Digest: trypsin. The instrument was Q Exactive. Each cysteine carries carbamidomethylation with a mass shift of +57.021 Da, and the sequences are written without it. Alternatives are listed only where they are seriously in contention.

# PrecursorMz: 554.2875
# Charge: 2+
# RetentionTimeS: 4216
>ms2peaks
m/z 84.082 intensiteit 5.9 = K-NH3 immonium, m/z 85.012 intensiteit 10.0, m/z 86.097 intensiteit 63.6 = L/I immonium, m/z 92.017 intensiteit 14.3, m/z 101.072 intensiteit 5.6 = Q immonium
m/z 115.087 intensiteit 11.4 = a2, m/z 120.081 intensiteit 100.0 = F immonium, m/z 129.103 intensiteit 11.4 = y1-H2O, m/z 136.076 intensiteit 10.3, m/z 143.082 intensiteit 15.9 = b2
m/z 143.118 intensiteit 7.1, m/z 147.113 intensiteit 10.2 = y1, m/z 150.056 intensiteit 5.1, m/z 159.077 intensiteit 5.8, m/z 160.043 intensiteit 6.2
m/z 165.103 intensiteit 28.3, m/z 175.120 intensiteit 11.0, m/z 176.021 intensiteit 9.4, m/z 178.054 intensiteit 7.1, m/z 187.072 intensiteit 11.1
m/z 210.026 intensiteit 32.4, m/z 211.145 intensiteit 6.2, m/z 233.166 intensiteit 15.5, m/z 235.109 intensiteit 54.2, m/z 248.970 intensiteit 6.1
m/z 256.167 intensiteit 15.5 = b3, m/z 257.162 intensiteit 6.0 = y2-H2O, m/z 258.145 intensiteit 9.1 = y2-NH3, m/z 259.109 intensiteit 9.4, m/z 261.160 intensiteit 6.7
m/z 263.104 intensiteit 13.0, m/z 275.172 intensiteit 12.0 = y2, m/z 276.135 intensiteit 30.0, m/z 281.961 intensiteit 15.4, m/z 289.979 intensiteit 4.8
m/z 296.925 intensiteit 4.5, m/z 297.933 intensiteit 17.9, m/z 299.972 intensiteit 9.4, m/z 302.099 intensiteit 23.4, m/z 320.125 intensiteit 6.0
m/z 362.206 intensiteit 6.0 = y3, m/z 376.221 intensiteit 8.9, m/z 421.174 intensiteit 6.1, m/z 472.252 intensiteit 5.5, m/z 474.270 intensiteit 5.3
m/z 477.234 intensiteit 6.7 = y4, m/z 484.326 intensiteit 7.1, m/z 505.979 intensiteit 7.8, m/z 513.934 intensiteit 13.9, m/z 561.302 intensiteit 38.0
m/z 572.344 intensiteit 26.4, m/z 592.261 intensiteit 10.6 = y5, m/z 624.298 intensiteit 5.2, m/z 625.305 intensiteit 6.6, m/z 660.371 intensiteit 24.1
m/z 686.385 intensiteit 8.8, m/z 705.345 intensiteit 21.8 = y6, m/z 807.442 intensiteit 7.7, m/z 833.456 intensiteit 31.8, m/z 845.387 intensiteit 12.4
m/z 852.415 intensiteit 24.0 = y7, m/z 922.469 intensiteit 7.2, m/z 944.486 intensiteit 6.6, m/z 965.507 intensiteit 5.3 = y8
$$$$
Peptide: AALFIDDSQK, probability 99%
Mods: none
Elemental formula: C49H78N12O17
Precursor mass error: -0.3 ppm
Cleavages seen: 8 of 9
Observed mass: 1106.560 Da
Residues the ladder does not order: none
Likely co-fragmented peptide: ADDFVSVAER/2 at m/z 554.77, with y1 175.12, b2 187.07, b3 302.10, y4 474.27, y5 561.30, y6 660.37, y7 807.44, y8 922.47